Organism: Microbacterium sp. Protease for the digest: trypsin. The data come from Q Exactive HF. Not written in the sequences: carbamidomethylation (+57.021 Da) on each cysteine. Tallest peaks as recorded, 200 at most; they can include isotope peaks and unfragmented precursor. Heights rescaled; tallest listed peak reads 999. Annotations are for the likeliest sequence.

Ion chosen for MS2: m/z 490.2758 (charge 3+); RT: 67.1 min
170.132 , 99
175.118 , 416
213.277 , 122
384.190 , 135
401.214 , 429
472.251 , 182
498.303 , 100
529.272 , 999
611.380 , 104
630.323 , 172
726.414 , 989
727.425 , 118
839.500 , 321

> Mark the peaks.
175.118: y1
401.214: y3
472.251: y4
529.272: y5
630.323: y6
498.303: b4
726.414: b6
839.500: b7
384.190: y3-17

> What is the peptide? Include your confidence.
#1 IRVELDLTGAPER (high, 99%)

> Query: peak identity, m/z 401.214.
The peak at m/z 401.214 belongs to y3, i.e. the last 3 residues (PER), charge 1+.

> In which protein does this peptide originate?
Aminopeptidase N (MLI01_07040, A0A4Y4B4R3, Microbacterium maritypicum), residues 23 to 35 (not unique: other genes encoding it, 1).

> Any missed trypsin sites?
1 missed: after R2.